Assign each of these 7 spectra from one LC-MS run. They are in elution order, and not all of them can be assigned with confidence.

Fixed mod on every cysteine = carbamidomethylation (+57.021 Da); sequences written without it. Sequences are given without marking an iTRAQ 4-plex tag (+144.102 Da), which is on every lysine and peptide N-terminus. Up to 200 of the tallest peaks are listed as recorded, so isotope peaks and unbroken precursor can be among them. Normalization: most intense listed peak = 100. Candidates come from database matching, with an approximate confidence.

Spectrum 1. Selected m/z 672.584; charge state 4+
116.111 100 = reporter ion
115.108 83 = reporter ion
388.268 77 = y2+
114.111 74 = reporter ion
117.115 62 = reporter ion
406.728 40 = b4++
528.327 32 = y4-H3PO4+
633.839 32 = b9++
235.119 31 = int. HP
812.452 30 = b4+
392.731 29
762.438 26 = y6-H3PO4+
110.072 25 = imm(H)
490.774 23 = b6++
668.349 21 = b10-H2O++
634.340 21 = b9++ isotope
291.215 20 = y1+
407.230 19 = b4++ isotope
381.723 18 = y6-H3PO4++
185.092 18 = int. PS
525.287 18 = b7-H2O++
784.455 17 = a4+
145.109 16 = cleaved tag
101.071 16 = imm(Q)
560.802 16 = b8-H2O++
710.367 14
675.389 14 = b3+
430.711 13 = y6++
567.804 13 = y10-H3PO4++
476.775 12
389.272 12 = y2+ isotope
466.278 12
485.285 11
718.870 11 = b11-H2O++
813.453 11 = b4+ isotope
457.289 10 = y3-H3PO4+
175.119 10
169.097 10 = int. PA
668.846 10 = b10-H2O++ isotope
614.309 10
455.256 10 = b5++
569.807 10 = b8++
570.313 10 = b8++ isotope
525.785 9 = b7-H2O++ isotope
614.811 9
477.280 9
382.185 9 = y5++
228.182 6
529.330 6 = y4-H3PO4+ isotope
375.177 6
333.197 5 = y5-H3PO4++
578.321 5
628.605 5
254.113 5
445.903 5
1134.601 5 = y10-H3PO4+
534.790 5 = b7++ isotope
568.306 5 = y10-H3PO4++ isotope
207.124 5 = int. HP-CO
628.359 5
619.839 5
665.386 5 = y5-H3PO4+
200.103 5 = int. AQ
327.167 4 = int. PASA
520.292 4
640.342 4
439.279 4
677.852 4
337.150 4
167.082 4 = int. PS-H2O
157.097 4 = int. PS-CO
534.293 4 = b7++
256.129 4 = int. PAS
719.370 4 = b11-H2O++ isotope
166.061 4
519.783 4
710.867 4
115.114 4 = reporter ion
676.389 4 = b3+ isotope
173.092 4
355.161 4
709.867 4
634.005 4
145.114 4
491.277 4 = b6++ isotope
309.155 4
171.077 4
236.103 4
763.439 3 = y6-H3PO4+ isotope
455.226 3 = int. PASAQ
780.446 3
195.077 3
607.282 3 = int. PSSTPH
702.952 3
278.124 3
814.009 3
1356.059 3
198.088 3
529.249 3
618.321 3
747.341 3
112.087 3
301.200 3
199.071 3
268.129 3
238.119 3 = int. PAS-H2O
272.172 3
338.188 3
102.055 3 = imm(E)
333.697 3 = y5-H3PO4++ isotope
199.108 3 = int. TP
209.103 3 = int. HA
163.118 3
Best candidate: EEKHPASAQSTPSSTPHAS[+79.9663]PK with an M+1 precursor
Certainty: confident

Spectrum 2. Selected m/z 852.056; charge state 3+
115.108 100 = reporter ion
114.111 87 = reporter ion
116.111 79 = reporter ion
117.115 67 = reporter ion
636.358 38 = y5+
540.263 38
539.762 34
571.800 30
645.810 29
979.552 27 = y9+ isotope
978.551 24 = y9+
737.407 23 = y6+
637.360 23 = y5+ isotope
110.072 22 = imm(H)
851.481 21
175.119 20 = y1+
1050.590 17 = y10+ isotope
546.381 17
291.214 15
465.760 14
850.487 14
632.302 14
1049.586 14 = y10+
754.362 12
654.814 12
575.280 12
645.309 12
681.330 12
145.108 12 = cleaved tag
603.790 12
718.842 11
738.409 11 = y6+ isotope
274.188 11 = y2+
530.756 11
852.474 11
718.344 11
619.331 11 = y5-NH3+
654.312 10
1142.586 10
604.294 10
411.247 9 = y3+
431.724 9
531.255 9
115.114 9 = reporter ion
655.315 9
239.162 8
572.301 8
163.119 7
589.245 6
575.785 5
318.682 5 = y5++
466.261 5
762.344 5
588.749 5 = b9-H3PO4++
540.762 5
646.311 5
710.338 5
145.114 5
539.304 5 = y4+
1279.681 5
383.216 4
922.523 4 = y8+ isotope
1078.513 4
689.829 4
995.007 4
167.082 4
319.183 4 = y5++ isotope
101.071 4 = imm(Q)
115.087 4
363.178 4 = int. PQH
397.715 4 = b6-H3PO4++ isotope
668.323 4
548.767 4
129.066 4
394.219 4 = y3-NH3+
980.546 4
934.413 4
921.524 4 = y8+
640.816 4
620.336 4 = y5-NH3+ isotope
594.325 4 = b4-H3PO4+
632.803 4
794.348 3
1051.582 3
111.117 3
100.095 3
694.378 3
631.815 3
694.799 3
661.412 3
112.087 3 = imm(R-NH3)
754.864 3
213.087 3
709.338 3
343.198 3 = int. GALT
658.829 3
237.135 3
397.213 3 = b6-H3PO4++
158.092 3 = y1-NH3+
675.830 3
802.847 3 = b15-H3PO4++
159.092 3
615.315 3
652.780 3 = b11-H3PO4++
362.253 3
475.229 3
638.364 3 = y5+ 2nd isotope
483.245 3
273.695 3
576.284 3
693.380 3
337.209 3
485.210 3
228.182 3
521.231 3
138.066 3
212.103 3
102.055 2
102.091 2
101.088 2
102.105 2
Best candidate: S[+79.9663]HSRQAST[+79.9663]DAGTAGALTPQHVR with an M+2 precursor
Certainty: unlikely
Close rivals: S[+79.9663]HSRQAS[+79.9663]TDAGTAGALTPQHVR with an M+2 precursor, unlikely; SHS[+79.9663]RQAST[+79.9663]DAGTAGALTPQHVR with an M+2 precursor, unlikely; SHS[+79.9663]RQAS[+79.9663]TDAGTAGALTPQHVR with an M+2 precursor, unlikely
The fragments leave the site open.

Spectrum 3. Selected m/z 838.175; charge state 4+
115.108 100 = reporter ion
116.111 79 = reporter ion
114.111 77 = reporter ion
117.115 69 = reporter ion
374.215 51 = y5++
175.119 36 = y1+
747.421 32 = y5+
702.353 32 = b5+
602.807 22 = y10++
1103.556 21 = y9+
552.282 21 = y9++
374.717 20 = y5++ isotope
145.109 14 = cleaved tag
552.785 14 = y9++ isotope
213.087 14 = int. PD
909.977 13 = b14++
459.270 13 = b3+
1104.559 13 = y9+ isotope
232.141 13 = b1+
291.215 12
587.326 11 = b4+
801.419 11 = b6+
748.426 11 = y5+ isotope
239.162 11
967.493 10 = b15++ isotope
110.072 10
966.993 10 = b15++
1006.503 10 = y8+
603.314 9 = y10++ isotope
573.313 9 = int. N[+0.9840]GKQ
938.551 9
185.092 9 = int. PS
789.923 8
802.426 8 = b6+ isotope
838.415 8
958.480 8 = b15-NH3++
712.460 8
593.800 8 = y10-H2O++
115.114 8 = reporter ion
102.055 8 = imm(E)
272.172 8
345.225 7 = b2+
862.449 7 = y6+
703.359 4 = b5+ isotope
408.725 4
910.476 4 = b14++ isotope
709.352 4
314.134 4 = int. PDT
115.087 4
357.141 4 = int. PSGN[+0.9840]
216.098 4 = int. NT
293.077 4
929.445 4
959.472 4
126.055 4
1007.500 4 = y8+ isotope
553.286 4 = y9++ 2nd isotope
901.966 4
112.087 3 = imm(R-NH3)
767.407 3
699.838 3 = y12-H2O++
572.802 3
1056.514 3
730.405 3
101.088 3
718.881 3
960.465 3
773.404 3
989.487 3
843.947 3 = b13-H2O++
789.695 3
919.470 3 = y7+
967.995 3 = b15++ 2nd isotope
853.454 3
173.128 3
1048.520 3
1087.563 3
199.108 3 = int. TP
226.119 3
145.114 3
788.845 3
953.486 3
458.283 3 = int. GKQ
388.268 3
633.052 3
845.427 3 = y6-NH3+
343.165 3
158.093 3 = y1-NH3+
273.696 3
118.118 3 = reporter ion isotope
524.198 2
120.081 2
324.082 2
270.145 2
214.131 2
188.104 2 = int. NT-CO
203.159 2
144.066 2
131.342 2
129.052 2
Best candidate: SLNQDVTSVKENTNNPDTPSGN[+0.9840]GKQDR with an M+1 precursor
Certainty: probable

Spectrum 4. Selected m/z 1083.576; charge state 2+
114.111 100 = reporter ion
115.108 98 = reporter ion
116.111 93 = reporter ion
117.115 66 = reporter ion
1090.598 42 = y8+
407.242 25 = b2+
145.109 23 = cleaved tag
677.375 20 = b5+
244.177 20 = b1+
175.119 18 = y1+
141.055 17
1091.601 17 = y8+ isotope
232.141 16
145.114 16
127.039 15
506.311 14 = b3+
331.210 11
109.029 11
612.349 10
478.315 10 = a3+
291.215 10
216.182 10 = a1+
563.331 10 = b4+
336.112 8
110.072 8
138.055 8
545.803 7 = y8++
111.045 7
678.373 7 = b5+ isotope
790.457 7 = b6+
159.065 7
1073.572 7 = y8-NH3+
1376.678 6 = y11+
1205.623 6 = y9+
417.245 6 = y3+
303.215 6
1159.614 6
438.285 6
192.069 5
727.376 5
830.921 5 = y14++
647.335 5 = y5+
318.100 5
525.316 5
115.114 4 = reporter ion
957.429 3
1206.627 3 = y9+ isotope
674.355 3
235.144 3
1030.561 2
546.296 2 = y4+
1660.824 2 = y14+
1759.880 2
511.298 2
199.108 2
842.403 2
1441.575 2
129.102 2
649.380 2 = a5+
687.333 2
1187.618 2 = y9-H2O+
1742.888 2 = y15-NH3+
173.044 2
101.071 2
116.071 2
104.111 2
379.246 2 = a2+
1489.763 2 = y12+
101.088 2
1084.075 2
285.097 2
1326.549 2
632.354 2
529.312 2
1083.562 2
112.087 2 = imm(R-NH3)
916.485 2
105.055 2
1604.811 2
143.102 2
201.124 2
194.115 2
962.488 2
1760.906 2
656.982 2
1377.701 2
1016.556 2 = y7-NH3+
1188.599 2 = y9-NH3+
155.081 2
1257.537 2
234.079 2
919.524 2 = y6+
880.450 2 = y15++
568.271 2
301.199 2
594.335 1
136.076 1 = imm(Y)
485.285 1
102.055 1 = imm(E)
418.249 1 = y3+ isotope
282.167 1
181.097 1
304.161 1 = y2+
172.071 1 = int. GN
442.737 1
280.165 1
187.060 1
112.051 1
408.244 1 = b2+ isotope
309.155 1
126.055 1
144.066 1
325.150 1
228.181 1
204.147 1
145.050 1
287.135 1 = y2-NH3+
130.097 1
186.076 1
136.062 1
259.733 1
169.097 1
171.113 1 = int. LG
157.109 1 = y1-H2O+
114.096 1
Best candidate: VYVGNLGNN[+0.9840]GNKTELER
Certainty: confident

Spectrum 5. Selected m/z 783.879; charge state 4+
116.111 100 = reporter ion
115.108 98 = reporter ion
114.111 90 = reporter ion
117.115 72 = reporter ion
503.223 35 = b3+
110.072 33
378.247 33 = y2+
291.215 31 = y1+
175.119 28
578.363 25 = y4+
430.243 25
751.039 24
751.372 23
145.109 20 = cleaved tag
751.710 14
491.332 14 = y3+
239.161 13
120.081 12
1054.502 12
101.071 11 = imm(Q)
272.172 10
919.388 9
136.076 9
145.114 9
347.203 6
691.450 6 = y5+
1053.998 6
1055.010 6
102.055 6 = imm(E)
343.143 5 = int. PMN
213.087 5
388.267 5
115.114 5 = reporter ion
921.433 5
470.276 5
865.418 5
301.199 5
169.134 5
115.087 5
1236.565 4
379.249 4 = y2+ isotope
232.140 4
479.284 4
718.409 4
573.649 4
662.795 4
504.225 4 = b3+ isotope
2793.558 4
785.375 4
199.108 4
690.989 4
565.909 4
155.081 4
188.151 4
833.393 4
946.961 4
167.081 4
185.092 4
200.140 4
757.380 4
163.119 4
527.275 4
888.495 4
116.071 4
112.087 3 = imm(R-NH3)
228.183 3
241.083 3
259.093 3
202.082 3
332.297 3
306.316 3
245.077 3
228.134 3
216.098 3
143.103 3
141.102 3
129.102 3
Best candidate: QDDPES[+79.9663]RTSSRETIPMNASNLSLSK with an M+1 precursor
Certainty: unlikely
Close rivals: QDDPESRTSSRETIPMNAS[+79.9663]NLSLSK with an M+1 precursor, unlikely; QDDPESRTSSRET[+79.9663]IPMNASNLSLSK with an M+1 precursor, unlikely; QDDPESRTSS[+79.9663]RETIPMNASNLSLSK with an M+1 precursor, unlikely
The fragments leave the site open.

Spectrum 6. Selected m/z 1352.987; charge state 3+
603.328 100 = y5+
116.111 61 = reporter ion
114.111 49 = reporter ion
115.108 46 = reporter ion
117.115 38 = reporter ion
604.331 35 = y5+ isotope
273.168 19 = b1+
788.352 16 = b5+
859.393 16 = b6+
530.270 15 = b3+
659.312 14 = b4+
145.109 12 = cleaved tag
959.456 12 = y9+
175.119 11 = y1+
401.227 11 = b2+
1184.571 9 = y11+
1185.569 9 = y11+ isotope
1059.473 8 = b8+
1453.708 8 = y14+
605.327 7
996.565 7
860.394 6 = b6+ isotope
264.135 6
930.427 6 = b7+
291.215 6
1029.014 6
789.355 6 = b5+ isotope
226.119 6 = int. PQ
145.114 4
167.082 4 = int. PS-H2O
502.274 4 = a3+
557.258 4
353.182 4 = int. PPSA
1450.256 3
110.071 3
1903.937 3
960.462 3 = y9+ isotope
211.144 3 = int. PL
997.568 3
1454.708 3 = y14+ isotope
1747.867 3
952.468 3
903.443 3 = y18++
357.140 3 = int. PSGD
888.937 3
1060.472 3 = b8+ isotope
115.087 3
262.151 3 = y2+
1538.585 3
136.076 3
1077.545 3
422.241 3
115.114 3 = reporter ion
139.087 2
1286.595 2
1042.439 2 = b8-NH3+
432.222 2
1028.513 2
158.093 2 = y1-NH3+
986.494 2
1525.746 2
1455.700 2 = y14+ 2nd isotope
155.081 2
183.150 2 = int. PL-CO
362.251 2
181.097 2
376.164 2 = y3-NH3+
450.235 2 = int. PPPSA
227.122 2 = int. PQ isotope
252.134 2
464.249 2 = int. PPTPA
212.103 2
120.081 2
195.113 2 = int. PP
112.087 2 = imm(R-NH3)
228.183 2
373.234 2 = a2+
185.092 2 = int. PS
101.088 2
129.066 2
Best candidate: QQEEEAAEPRPPTPAPLS[+79.9663]PPPSAPTAPQPSGDPLMSR with an M+2 precursor
Certainty: possible
Close rivals: QQEEEAAEPRPPT[+79.9663]PAPLSPPPSAPTAPQPSGDPLMSR with an M+2 precursor, unlikely
The fragments leave the site open.

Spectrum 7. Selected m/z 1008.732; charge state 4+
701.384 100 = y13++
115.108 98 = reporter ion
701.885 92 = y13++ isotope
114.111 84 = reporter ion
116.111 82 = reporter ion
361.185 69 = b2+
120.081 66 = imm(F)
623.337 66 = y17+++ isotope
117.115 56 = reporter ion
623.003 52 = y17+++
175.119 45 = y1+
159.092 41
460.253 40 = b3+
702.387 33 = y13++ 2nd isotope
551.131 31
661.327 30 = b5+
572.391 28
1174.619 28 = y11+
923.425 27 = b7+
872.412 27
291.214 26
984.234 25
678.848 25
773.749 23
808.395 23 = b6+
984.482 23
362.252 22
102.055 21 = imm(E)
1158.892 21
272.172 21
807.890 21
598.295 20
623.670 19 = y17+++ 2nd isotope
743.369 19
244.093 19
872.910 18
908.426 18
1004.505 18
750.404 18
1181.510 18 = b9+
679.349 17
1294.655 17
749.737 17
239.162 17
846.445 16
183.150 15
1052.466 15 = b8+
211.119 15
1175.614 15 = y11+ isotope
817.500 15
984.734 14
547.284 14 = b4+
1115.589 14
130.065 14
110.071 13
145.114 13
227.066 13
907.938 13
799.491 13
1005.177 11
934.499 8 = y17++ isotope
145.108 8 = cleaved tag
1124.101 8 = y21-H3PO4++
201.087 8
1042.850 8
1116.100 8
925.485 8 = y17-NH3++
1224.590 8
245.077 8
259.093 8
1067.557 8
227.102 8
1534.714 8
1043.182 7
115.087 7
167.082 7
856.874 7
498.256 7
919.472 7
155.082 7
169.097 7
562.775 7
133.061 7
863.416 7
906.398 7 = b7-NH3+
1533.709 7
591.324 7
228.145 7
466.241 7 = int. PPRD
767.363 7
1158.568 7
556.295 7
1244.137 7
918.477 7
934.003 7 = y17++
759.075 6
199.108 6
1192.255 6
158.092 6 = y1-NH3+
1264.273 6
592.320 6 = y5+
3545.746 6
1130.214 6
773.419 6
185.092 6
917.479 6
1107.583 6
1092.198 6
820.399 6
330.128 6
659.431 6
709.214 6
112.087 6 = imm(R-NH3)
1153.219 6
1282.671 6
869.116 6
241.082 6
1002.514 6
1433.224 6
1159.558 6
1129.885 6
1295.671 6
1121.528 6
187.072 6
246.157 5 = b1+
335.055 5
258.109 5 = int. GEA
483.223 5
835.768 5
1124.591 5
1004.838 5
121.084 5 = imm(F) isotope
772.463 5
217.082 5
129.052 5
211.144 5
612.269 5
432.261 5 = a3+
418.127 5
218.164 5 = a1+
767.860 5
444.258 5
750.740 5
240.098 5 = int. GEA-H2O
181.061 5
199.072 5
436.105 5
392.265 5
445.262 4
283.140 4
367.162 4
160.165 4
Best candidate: TDVSNFDEEFTGEAPTLS[+79.9663]PPRDARPLTAAEQAAFR with an M+1 precursor
Certainty: likely
Close rivals: TDVSNFDEEFTGEAPT[+79.9663]LSPPRDARPLTAAEQAAFR with an M+1 precursor, unlikely
The fragments leave the site open.

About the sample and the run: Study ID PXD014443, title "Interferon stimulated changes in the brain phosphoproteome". Sampled organism(s): Mus musculus. The sample: material: primary astrocytes; extract: singly phosphorylated peptides; fraction: 2. Proteolysis: trypsin. Acquisition instrument: Q Exactive.